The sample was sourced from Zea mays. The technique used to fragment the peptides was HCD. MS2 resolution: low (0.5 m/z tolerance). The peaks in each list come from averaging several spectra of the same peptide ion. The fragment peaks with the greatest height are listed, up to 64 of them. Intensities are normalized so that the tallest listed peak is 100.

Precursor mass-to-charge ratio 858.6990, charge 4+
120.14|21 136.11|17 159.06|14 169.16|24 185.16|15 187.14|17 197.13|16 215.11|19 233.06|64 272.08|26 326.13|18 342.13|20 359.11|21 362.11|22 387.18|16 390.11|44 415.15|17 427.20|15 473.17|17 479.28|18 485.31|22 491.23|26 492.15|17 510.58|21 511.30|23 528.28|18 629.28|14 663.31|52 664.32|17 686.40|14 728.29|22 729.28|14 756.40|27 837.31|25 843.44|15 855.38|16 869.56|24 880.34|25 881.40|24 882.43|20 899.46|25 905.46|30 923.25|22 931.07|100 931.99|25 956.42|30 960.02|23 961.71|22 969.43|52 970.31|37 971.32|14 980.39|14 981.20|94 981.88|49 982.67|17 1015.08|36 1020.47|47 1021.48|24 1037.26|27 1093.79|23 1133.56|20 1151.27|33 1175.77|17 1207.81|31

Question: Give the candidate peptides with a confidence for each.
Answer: M(ox)LETPGPYLLDIIVPHQEHVLPM(ox)IPSGGAFK (prob. 0.99)

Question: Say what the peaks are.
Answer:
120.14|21 [imm. F] 136.11|17 [imm. Y] 159.06|14 [none] 169.16|24 [none] 185.16|15 [none] 187.14|17 [none] 197.13|16 [none] 215.11|19 [none] 233.06|64 [a2] 272.08|26 [none] 326.13|18 [none] 342.13|20 [none] 359.11|21 [none] 362.11|22 [a3] 387.18|16 [none] 390.11|44 [b3] 415.15|17 [none] 427.20|15 [none] 473.17|17 [b4-H2O] 479.28|18 [y5] 485.31|22 [none] 491.23|26 [b4] 492.15|17 [none] 510.58|21 [none] 511.30|23 [none] 528.28|18 [none] 629.28|14 [none] 663.31|52 [y7] 664.32|17 [y7 isotope] 686.40|14 [none] 728.29|22 [none] 729.28|14 [none] 756.40|27 [none] 837.31|25 [none] 843.44|15 [y23^3+] 855.38|16 [none] 869.56|24 [none] 880.34|25 [none] 881.40|24 [none] 882.43|20 [none] 899.46|25 [none] 905.46|30 [b8 or y9-H2O] 923.25|22 [none] 931.07|100 [y17^2+] 931.99|25 [none] 956.42|30 [b25^3+] 960.02|23 [none] 961.71|22 [none] 969.43|52 [none] 970.31|37 [none] 971.32|14 [none] 980.39|14 [y18^2+] 981.20|94 [none] 981.88|49 [none] 982.67|17 [none] 1015.08|36 [y28^3+] 1020.47|47 [y10] 1021.48|24 [y10 isotope] 1037.26|27 [y19^2+] 1093.79|23 [y20^2+] 1133.56|20 [y11] 1151.27|33 [y21^2+] 1175.77|17 [none] 1207.81|31 [y22^2+]

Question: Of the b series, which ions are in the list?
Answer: b3, b4 and b25.

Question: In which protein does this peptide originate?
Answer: Acetolactate synthase 1, chloroplastic (ALS1, Q41768), residues 596 to 626.